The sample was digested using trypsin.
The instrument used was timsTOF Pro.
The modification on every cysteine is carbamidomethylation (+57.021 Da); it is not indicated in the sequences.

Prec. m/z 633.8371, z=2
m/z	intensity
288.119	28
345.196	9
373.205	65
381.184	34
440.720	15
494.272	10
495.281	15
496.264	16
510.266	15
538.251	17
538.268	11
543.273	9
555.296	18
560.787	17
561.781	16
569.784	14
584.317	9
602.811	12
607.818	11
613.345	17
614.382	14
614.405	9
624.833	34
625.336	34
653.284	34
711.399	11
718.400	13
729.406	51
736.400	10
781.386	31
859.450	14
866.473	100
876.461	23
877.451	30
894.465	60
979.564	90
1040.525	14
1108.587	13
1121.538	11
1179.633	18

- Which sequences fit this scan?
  {"SAELHDKLPEK": "very strong, 99%"}

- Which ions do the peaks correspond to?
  {"373.205": "y3", "614.382": "y5", "729.406": "y6", "866.473": "y7", "979.564": "y8", "1108.587": "y9", "1179.633": "y10", "288.119": "b3", "538.268": "b5", "653.284": "b6", "781.386": "b7", "894.465": "b8", "496.264": "b9(2+)", "560.787": "b10(2+)", "711.399": "y6-H2O", "876.461": "b8-H2O", "877.451": "b8-NH3", "510.266": "a5", "624.833": "precursor-H2O(2+)", "625.336": "precursor-NH3(2+)", "494.272": "int(LHDK)"}

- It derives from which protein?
  propionyl-CoA carboxylase (CCNA_02261, A0A0H3CA85), residues 584 to 594.